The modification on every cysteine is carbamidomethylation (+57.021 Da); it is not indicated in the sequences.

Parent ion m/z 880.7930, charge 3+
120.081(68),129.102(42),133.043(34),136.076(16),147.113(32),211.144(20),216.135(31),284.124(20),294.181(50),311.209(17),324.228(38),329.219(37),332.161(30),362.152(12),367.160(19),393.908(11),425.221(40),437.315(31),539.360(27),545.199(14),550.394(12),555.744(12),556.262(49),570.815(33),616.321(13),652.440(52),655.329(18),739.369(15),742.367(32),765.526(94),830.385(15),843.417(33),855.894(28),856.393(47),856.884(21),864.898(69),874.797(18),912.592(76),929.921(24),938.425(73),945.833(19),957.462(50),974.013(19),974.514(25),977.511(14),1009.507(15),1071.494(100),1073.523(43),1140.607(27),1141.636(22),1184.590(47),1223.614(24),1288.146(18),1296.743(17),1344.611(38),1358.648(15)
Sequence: SKLPILIFPEGTCINNTSVMMFK
Estimated confidence: very strong, 99%
Modified residues: only the fixed ones
Chemical formula: C119H194N28O33S3
Precursor mass error: +1.8 ppm
Intensity explained: 75%
Bonds covered: 17 of 22
Source protein: Glycerol-3-phosphate acyltransferase 4 (Gpat4, Q8K2C8)
Taxon: Mus musculus
Neutral mass: 2639.357 Da
Order taken from the database: S1-K2, P4-I5, P9-T12
Peak annotations: F immonium = 120.081 | y1-H2O = 129.102 | C(cam) immonium = 133.043 | y1 = 147.113 | LP internal = 211.144 | b2 = 216.135 | PEG internal = 284.124 | y2 = 294.181 | b3-H2O = 311.209 | LPI internal = 324.228 | b3 = 329.219 | y3 = 425.221 | LPIL internal = 437.315 | b5 = 539.360 | PEGTC internal = 545.199 | y4 = 556.262 | b6 = 652.440 | y5 = 655.329 | y6 = 742.367 | b7 = 765.526 | y7 = 843.417 | y15-H2O 2+ = 855.894 | y15-NH3 2+ = 856.393 | y15 2+ = 864.898 | parent-H2O 3+ = 874.797 | b8 = 912.592 | y16-NH3 2+ = 929.921 | y16 2+ = 938.425 | y8 = 957.462 | y9 = 1071.494 | y10 = 1184.590 | b12 = 1296.743 | y11 = 1344.611

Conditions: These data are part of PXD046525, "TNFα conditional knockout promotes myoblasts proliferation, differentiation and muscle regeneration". The sample was sourced from Mus musculus. The protein sample was treated with trypsin for digestion. Spectra from Orbitrap Exploris 480, fragmentation method HCD.